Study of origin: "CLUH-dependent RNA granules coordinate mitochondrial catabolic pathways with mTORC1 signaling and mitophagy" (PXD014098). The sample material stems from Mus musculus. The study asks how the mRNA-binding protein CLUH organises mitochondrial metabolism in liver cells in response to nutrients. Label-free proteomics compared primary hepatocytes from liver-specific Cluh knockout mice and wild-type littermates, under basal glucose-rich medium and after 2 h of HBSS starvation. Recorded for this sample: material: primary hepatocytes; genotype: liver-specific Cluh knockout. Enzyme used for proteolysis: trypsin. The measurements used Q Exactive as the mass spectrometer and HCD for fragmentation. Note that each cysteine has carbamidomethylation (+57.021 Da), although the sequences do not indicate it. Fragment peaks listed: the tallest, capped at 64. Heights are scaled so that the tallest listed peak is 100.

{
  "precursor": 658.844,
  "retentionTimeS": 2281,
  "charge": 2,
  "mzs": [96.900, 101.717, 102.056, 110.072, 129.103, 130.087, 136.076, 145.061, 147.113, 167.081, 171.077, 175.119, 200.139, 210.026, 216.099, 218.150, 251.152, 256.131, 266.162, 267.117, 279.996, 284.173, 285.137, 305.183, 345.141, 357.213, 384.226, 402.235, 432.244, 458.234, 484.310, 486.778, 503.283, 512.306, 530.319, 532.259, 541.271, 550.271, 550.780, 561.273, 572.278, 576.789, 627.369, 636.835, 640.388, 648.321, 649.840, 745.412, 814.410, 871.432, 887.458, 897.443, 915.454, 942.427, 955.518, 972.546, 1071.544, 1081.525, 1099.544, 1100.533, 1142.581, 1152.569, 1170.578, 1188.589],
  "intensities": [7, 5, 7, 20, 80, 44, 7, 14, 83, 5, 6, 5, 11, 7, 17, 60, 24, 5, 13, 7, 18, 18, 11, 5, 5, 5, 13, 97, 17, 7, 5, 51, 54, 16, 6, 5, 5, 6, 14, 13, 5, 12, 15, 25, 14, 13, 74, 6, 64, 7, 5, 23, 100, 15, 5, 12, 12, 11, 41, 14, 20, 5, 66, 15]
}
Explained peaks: 147.113 y1 +K; 218.150 y2 +A; 305.183 y3 +S; 402.235 y4 +P; 503.283 y5 +T; 745.412 y7 +LE; 972.546 y9 +AR; 486.778 y9++; 145.061 b2 +SG; 216.099 b3 +A; 345.141 b4 +E; 572.278 b6 +AR; 814.410 b8 +LE; 915.454 b9 +T; 458.234 b9++; 1099.544 b11 +PS; 550.271 b11++; 1170.578 b12 +A; 129.103 y1-H2O; 130.087 y1-NH3; 200.139 y2-H2O; 384.226 y4-H2O; 955.518 y9-NH3; 897.443 b9-H2O; 1081.525 b11-H2O; 541.271 b11-H2O++; 1152.569 b12-H2O; 576.789 b12-H2O++; 887.458 a9; 1071.544 a11; 1142.581 a12; 649.840 precursor-H2O++; 256.131 int. PSA; 102.056 imm E
Proposed sequence: SGAEARLETPSAK
P(correct): 99%
Elemental formula: C54H93N17O21
Share of listed intensity explained: 74%
Backbone bonds with an ion: 9 of 12
Stretches of unproven order: S1-G2, A5-R6, L7-E8